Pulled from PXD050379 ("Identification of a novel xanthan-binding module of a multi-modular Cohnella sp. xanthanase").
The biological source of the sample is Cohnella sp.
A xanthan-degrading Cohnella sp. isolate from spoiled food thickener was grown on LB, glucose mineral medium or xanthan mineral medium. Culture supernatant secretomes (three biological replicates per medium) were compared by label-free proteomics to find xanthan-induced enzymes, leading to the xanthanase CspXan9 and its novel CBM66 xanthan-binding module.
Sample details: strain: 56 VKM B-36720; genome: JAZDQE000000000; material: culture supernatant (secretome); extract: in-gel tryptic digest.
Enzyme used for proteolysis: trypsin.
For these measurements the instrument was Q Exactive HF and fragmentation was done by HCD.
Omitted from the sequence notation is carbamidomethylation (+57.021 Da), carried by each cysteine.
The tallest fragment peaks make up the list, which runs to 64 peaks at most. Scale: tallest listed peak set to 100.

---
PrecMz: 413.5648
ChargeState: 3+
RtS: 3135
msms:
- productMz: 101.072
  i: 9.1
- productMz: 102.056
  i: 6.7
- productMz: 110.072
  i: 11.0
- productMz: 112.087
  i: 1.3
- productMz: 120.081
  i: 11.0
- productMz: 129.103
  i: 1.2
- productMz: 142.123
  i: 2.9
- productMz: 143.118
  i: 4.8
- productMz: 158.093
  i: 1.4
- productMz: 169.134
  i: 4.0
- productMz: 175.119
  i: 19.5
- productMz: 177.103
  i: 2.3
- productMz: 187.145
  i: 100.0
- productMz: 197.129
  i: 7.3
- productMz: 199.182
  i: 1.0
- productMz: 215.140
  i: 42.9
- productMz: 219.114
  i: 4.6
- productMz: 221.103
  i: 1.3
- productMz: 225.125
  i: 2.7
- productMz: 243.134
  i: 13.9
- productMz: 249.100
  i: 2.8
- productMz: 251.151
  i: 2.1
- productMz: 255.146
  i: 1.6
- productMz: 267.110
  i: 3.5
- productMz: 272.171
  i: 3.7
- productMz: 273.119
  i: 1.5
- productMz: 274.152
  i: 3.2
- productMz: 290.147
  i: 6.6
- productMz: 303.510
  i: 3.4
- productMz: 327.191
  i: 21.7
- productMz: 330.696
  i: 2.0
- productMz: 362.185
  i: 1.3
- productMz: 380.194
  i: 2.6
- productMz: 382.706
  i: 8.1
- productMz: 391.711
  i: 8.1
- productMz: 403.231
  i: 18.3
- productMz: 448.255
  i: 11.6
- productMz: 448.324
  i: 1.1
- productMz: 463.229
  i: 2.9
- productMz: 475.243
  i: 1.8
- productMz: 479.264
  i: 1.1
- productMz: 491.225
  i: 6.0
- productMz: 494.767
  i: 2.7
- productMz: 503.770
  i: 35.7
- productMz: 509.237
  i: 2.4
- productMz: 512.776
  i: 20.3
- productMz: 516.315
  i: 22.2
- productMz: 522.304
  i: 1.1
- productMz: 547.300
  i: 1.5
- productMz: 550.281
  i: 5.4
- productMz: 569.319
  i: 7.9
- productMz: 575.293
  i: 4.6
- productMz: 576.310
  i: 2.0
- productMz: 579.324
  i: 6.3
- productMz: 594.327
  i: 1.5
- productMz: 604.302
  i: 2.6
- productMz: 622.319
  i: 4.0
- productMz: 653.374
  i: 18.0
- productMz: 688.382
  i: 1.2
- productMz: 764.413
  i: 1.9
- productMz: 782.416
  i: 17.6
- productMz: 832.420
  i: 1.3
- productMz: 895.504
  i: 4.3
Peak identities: {"102.056": "immonium E", "110.072": "immonium H", "112.087": "immonium R-NH3", "158.093": "y1-NH3", "175.119": "y1", "187.145": "a2", "197.129": "b2-H2O", "215.140": "b2", "225.125": "LE-H2O internal", "243.134": "LE internal", "249.100": "EH-H2O internal", "251.151": "HL internal", "267.110": "EH internal", "273.119": "y2-NH3", "290.147": "y2", "327.191": "y5(2+)", "362.185": "b6(2+)", "380.194": "IEH internal", "382.706": "y6-H2O(2+)", "391.711": "y6(2+)", "403.231": "y3", "448.255": "y7(2+)", "479.264": "HLLD internal", "503.770": "y8-H2O(2+)", "509.237": "EIEH internal", "512.776": "y8(2+)", "516.315": "y4", "569.319": "y9(2+)", "653.374": "y5", "764.413": "y6-H2O", "782.416": "y6", "895.504": "y7"}
Best match: TLEIEHLLDR - confident
Calculated mass: 1237.6667 Da; Precursor mass error: +4.8 ppm; Bonds covered: 9 of 9; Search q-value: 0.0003; Neutral mass: 1237.673 Da